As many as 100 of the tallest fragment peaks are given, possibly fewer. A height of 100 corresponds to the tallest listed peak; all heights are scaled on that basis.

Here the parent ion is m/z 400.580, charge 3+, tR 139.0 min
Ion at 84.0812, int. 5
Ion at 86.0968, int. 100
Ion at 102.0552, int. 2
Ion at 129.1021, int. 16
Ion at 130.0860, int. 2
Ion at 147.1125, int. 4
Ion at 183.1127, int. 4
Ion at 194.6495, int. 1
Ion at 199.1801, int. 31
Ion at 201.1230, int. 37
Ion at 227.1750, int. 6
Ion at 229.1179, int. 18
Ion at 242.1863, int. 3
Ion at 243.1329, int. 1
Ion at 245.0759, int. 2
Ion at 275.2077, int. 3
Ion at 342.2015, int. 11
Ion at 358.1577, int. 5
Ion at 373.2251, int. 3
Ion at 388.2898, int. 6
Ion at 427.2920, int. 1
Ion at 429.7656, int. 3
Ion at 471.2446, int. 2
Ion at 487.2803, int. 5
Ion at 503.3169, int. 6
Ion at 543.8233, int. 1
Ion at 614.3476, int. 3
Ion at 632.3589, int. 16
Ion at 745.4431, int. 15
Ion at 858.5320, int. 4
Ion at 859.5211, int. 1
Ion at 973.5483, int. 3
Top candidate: LLDLIEDLKK 99%
PTMs: none; Monoisotopic mass: 1198.7173 Da; Explained intensity: 98%; Cleavages seen: 9 of 9; From protein: Kinesin-like protein KIF20B (KIF20B, Q96Q89); Observed mass: 1198.718 Da; Order not shown by the fragments: none
What each peak is: immonium K-NH3 84.0812 | immonium L/I 86.0968 | immonium E 102.0552 | y1-H2O 129.1021 | y1-NH3 130.0860 | y1 147.1125 | y3^2+ 194.6495 | a2 199.1801 | internal LD-CO 201.1230 | b2 227.1750 | internal LD 229.1179 | internal LK 242.1863 | internal IE 243.1329 | internal ED 245.0759 | y2 275.2077 | b3 342.2015 | internal IED 358.1577 | y6^2+ 373.2251 | y3 388.2898 | y7^2+ 429.7656 | internal DLIE 471.2446 | y8^2+ 487.2803 | y4 503.3169 | y9^2+ 543.8233 | y5-H2O 614.3476 | y5 632.3589 | y6 745.4431 | y7 858.5320 | y8 973.5483

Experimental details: Biological source: Homo sapiens. Recorded for this sample: strain: K562; treatment: none (nuclear proteome); extract: nuclear extract, FASP digest; method: label-free, SAX fractionation; fraction: SAX pH 6. Digestion of the proteins employed trypsin. Acquired with HCD fragmentation.